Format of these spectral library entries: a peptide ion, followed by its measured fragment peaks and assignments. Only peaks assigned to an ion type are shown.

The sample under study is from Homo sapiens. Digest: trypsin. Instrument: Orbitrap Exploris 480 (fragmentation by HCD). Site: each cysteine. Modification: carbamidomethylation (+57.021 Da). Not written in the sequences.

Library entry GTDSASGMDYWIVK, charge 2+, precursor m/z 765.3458
1098.525 (100) <y9>
1011.493 (58) <y8>
256.092 (33) <b3-H2O>
1169.561 (31) <y10>
823.434 (27) <y6>
159.076 (25) <b2>
246.181 (22) <y2>
147.112 (19) <y1>
1256.583 (19) <y11>
359.263 (18) <y3>
141.065 (18) <b2-H2O>
361.132 (17) <b4>
708.402 (17) <y5>
131.081 (16) <a2>
545.342 (14) <y4>
414.158 (14) <b5-H2O>
274.102 (12) <b3>
432.170 (12) <b5>
343.125 (12) <b4-H2O>
954.478 (12) <y7>
129.102 (11) <y1-H2O>
203.066 (11) <internal DS>
1371.622 (11) <y12>
501.195 (10) <b6-H2O>
130.086 (8) <y1-NH3>
Estimated confidence: 99%

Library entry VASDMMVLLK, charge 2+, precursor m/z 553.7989
936.488 (100) <y8>
171.112 (81) <b2>
143.117 (74) <a2>
1007.531 (54) <y9>
734.428 (19) <y6>
147.113 (18) <y1>
260.196 (16) <y2>
373.279 (15) <y3>
129.102 (14) <y1-H2O>
130.086 (13) <y1-NH3>
Estimated confidence: 99%

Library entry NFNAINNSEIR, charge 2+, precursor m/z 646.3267
732.362 (100) <y6>
1030.527 (95) <y9>
234.123 (79) <a2>
845.446 (70) <y7>
120.081 (64) <imm F>
916.486 (60) <y8>
262.118 (55) <b2>
447.199 (31) <b4>
175.119 (23) <y1>
376.159 (23) <b3>
618.318 (17) <y5>
1013.495 (15) <y9-NH3>
Estimated confidence: 90%